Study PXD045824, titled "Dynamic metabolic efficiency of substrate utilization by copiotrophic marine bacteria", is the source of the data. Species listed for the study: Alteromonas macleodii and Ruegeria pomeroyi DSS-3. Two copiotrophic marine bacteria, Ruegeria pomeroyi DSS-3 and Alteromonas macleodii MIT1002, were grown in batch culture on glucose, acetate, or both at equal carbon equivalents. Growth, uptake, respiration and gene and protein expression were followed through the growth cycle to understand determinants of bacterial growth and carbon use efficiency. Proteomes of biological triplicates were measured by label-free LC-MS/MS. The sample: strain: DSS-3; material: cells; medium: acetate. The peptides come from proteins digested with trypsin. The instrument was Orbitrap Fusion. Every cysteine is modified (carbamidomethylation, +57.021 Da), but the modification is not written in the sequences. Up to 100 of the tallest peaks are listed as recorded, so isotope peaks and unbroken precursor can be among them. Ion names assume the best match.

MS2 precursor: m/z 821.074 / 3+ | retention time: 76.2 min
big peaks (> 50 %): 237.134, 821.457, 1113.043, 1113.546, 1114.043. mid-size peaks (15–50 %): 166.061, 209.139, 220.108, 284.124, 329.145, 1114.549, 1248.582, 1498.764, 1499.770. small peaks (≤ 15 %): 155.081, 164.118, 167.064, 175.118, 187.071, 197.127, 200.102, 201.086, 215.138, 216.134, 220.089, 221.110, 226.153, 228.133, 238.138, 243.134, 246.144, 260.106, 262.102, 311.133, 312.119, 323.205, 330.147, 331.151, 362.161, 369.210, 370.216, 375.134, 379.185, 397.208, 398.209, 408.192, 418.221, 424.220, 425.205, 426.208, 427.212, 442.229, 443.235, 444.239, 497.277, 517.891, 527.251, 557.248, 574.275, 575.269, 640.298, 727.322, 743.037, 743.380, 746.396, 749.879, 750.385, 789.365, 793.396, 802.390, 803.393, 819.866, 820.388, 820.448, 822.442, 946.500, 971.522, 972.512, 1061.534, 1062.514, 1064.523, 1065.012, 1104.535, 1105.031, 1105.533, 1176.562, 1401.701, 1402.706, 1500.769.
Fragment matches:
175.12: y1
418.22: y3
746.40: y6
946.50: y8
1061.53: y9
1176.56: y10
1401.70: y12
1498.76: y13
749.88: y13(2+)
793.40: y14(2+)
1064.52: y19(2+)
1113.04: y20(2+)
237.13: b2
1104.54: y20-17(2+)
209.14: a2
155.08: internal PG
187.07: internal GE
197.13: internal IT-18
215.14: internal IT
226.15: internal PK
228.13: internal QV
243.13: internal EI
284.12: internal PGE
323.21: internal PPK
397.21: internal PGEI
238.14: b2 isotope
398.21: internal PGEI isotope
750.39: y13(2+) isotope
1105.03: y20-17(2+) isotope
1105.53: y20-17(2+) 2nd isotope
1113.55: y20(2+) isotope
1114.04: y20(2+) 2nd isotope
1114.55: y20(2+) 3rd isotope
1402.71: y12 isotope
1499.77: y13 isotope
1500.77: y13 2nd isotope
Matches:
* VHPGEIENSPPKDDSITQVGWR [99%]
Mods: none
Monoisotopic mass: 2460.2034 Da
Matched intensity: 59%
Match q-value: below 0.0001
Precursor neutral mass: 2460.200 Da
Order taken from the database: V1-H2, G4-N8, P11-K12, S15-I16, T17-V19, G20-W21